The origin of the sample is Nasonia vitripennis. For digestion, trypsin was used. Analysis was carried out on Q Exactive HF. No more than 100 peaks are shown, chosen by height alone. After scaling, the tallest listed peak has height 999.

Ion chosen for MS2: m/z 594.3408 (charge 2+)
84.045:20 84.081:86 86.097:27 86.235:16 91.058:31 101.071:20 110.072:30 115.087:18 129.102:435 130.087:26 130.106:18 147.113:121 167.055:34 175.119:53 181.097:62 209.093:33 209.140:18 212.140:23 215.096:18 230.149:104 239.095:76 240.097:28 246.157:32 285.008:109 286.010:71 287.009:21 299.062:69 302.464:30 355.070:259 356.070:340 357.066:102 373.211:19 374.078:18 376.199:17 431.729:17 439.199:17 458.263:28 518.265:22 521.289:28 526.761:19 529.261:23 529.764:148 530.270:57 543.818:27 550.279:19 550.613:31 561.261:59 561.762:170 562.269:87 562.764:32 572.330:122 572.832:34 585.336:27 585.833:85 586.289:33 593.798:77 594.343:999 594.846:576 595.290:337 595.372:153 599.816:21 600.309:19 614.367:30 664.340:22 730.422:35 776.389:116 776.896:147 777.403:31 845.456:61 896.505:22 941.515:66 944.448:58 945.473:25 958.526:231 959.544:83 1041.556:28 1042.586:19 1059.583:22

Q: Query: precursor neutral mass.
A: 1186.667 Da = 2 × (m/z − 1.00728).

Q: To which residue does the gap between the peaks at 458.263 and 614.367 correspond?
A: Difference 156.104, in line with arginine (R) (residue mass 156.101).

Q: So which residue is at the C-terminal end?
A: Lysine, symbol K.

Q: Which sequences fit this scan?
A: TKLDRPTTQK - 0.99

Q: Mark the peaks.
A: Imm-Q-17 84.045; Imm-K-17 84.081; Imm-L/I 86.097; Imm-Q 101.071; y1-18 129.102; y1-17 130.087; y1-18 M+1 130.106; y1 147.113; b2-18 212.140; b2 230.149; b4 458.263; b9^2 521.289; y9^2 543.818; prec-18^2 585.336; prec-17^2 585.833; prec^2 594.343; prec^2 M+1 594.846; b5 614.367; y6 730.422; y7 845.456; y8-17 941.515; y8 958.526; b9 1041.556

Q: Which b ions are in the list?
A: b2, b4, b5 and b9.

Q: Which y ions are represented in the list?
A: y1, y6, y7, y8 and y9.